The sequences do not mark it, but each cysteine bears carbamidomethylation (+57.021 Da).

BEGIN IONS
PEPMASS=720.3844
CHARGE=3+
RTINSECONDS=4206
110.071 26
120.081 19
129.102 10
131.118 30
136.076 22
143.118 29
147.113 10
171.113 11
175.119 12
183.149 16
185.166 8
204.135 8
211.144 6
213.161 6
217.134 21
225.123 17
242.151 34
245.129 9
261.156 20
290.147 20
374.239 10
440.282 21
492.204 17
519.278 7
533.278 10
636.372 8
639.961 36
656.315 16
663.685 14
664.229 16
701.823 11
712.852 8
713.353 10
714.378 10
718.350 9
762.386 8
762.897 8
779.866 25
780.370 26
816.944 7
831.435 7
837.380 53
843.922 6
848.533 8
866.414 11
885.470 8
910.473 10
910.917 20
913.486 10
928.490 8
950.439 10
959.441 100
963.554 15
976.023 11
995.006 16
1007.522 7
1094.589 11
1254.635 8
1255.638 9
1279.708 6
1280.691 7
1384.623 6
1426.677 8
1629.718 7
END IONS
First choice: AVYGHTVLSHMDLVYVIGGK, confident, 99%
Elemental formula: C99H155N25O27S
Precursor error: +3.2 ppm
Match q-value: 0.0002
From protein: Kelch-like protein 40 (Klhl40, Q9D783)
Location: 451-470
Peak labels: 110.071 = imm H, 129.102 = y1-H2O, 136.076 = imm Y, 143.118 = a2, 147.113 = y1, 171.113 = b2, 204.135 = y2, 261.156 = y3, 374.239 = y4, 533.278 = b10++, 636.372 = y6, 656.315 = b12++, 663.685 = y18+++, 712.852 = b13++, 713.353 = b13++ 13C, 714.378 = precursor-H2O+++, 762.386 = b14++, 843.922 = b15++, 848.533 = y8, 910.473 = b9-H2O, 913.486 = y17++, 928.490 = b9, 963.554 = y9, 1094.589 = y10

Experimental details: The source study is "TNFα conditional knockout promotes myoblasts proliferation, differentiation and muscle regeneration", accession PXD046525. Biological source: Mus musculus. Recorded for this sample: material: primary myoblasts; genotype: floxed control (Tnf flox); time: 2 days differentiation; extract: cytoplasmic protein fraction. Proteolysis: trypsin. Measured on Orbitrap Exploris 480 (HCD).